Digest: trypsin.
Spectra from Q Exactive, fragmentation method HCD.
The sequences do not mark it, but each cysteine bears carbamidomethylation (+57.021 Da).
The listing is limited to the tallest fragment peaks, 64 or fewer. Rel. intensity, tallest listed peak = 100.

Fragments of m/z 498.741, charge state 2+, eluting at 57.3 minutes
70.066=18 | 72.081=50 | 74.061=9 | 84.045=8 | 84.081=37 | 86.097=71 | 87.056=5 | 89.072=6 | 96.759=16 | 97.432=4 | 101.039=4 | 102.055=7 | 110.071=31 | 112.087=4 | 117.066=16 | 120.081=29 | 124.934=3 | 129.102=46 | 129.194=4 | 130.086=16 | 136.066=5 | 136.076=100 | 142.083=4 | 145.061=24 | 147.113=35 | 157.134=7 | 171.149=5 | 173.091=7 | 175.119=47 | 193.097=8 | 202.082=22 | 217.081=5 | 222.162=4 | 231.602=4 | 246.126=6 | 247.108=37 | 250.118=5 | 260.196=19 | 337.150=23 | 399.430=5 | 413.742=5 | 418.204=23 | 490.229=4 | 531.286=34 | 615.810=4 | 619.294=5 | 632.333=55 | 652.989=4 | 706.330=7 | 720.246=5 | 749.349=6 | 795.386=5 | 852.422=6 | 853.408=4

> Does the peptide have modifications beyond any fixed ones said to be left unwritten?
Nope.

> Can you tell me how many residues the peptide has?
Its length is 9 residues.

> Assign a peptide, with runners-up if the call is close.
* SGGYTLQDR - 99%

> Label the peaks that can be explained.
imm(Y) 136.076 | imm(L/I) 86.097 | y5 632.333 | y1 175.119 | y4 531.286 | b2 145.061 | y3 418.204 | b3 202.082 | a2 117.066 | imm(T) 74.061 | imm(Q-NH3) 84.045 | y7 852.422 | imm(R-NH3) 112.087 | precursor-NH3++ 490.229

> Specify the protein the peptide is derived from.
Expressed protein (TRIADDRAFT_56247, B3RXL0, Trichoplax adhaerens), residues 122 to 130.

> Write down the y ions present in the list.
y1, y3, y4, y5 and y7.

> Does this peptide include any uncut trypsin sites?
None.

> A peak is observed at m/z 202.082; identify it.
The peak at m/z 202.082 comes from b3, that is, the first 3 residues (SGG), charge 1+.